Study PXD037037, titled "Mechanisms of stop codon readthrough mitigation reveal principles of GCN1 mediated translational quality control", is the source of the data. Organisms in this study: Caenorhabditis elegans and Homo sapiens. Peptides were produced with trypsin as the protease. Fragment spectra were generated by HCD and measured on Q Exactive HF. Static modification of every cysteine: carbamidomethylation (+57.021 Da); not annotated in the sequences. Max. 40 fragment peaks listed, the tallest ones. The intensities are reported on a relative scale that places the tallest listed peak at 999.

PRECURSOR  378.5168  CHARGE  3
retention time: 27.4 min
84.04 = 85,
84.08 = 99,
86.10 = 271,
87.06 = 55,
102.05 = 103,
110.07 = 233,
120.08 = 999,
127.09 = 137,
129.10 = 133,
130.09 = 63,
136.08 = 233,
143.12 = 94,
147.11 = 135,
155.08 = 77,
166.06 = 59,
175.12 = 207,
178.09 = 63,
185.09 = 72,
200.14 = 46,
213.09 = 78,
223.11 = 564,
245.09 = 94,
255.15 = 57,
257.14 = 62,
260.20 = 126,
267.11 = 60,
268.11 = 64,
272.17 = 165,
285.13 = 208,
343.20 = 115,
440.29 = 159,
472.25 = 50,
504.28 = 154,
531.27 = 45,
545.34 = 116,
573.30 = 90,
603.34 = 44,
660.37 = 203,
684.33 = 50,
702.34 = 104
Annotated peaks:
84.04: immonium E-H2O
102.05: immonium E
110.07: immonium H
120.08: immonium F
175.12: y1
255.15: y2-NH3
272.17: y2
343.20: y3
472.25: y4
573.30: y5
684.33: y6-H2O
702.34: y6
Best hit: FFHETEAPR [90%]
Chemical formula: C52H72N14O15; Error: -1.4 ppm; Intensity explained: 39%; Measured neutral mass: 1132.529 Da; Residues whose order the peaks leave open: F1-H3